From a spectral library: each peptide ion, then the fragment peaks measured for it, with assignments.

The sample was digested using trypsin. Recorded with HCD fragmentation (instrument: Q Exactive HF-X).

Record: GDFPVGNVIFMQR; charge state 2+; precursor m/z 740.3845
102.056 (3)
107.165 (3)
115.088 (3)
120.082 (100) Imm-F
129.104 (10)
130.088 (4)
131.083 (10)
133.088 (8)
136.077 (19)
143.120 (6)
147.115 (9)
159.079 (20)
169.136 (54) internal-PV-CO
171.115 (7)
173.058 (3) b2
175.121 (19) y1
183.152 (5)
185.095 (8)
185.131 (4)
186.126 (5) internal-NV-CO
197.131 (28) internal-PV
199.146 (4)
199.183 (4)
200.142 (5)
201.126 (6)
210.027 (4)
214.120 (4) internal-NV
217.137 (5) internal-FP-CO
229.122 (6)
230.117 (35)
235.147 (27)
245.132 (6) internal-FP
254.153 (10) internal-PVG
260.200 (5)
263.141 (10)
270.111 (4)
271.143 (4) internal-VGN
274.121 (4)
292.133 (3) a3
300.941 (12)
301.191 (10)
303.181 (9) y2
320.128 (15) b3
323.175 (4)
329.186 (17)
344.200 (5) internal-FPV
351.170 (5)
355.215 (5)
368.198 (11) internal-PVGN
369.186 (3)
377.188 (7)
389.187 (5) a4
399.170 (4) b4-H2O
417.183 (17) b4
422.246 (4)
428.256 (3)
434.223 (19) y3
439.271 (5)
450.242 (7)
467.269 (12) internal-PVGNV
516.251 (3) b5
519.268 (5)
530.336 (4)
572.309 (4) y10-NH3 2+
580.349 (3) internal-PVGNVI
580.823 (53) y10 2+
581.310 (59)
582.297 (12)
587.872 (10)
608.280 (5)
629.406 (12)
636.348 (3)
654.361 (9) y11 2+
654.861 (13) y11 2+ isotope
670.289 (4) b7-NH3
671.455 (5)
689.342 (7)
694.378 (52) y5
723.301 (5)
728.468 (5)
769.359 (3) b8-NH3
793.450 (19) y6
794.420 (48)
804.424 (5)
808.519 (7)
842.522 (23)
849.932 (12)
858.930 (6)
866.412 (3)
907.483 (17)
908.479 (20)
908.967 (5)
947.488 (4) y8-NH3
964.515 (92) y8
1037.533 (10)
1063.584 (31) y9
1104.653 (9)
1150.603 (4)
1160.638 (42) y10
1377.698 (6)
Confidence in the match: 99%